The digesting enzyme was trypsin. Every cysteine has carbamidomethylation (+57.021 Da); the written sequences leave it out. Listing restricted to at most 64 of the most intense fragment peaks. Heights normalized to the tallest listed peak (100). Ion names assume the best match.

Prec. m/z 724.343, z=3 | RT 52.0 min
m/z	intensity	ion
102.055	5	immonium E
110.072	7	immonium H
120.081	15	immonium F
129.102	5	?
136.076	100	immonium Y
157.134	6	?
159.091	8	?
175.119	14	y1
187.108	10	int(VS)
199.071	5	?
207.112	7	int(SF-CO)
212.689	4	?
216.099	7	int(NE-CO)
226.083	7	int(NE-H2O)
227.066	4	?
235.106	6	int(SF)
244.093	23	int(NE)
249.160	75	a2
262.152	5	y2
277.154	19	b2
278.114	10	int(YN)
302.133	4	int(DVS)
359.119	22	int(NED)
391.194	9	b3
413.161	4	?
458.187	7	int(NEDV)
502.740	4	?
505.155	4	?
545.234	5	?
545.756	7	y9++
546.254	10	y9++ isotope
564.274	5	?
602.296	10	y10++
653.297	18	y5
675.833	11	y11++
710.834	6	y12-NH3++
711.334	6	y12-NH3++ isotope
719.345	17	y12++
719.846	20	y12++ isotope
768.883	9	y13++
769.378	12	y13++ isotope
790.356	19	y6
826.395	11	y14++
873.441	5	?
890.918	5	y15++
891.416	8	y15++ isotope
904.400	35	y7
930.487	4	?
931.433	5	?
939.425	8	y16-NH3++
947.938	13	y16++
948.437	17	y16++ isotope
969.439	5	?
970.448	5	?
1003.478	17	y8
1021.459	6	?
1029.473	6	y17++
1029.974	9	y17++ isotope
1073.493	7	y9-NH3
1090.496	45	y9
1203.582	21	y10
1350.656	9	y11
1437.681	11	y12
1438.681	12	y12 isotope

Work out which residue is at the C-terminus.
R, arginine.

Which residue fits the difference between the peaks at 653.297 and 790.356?
Spacing 137.059 -> histidine (H), residue mass 137.059.

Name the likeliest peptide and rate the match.
IYNEDVSFLSVNHNNYSR (prob. 0.99)